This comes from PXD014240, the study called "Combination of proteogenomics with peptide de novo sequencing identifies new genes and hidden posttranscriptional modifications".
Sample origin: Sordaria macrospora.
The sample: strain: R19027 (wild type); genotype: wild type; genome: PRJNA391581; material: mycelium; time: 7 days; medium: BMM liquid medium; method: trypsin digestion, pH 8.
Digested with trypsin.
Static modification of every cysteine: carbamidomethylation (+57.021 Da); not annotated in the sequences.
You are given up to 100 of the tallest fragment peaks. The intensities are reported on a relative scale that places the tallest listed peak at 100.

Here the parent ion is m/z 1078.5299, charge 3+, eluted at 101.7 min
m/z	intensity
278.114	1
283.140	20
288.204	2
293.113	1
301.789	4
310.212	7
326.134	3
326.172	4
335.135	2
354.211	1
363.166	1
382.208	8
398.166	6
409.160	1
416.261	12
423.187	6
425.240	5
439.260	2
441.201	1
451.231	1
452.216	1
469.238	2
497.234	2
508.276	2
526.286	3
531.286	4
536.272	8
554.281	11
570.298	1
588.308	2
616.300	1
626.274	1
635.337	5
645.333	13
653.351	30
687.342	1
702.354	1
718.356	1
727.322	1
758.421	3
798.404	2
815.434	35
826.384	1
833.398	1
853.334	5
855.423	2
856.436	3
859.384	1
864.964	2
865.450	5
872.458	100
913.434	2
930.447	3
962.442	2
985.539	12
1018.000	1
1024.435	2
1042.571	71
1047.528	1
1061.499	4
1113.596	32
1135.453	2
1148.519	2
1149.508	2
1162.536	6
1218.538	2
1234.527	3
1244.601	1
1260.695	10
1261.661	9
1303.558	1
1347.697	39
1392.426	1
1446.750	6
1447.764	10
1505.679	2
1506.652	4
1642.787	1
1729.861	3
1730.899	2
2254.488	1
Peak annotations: y(2) 288.204 | y(3) 416.261 | y(4) 531.286 | y(5) 645.333 | y(6) 758.421 | y(7) 815.434 | y(8) 872.458 | y(9) 985.539 | y(10) 1042.571 | y(11) 1113.596 | y(13) 1347.697 | y(14) 1446.750 | y(17)^2+ 864.964 | b(4) 441.201 | b(5) 554.281 | b(6) 653.351 | b(8) 930.447 | b(9) 1061.499 | b(10) 1148.519 | b(13) 1505.679 | y(8)-NH3 855.423 | y(17)-NH3^2+ 856.436 | b(3)-H2O 326.134 | b(4)-H2O 423.187 | b(5)-H2O 536.272 | b(6)-H2O 635.337 | b(7)-H2O 798.404 | b(8)-NH3 913.434 | b(11)-NH3 1244.601 | a(5) 526.286 | YN internal 278.114 | PGQ internal 283.140 | PLV internal 310.212 | DPL internal 326.172 | SFAG internal 363.166 | PGQV internal 382.208 | DPGQ internal 398.166 | VDPL internal 425.240 | PGQVS internal 469.238 | PLVYNM internal 718.356 | y(14) iso1 1447.764
What it could be:
  EVDPLVYNMSLEDPGQVSFAGIGGLNDQIR, 0.99
Molecular formula: C141H221N37O48S | Theoretical neutral mass: 3232.5710 Da | Matched intensity: 84% | Bonds covered: 19 of 29 | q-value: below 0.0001 | From protein: AAA+ ATPase domain-containing protein (SMACR_00315, A0A8S9A1C7) | Residues the ladder does not order: E1-P4, Y7-N8, L11-D13, P14-Q16, S18-F19, I29-R30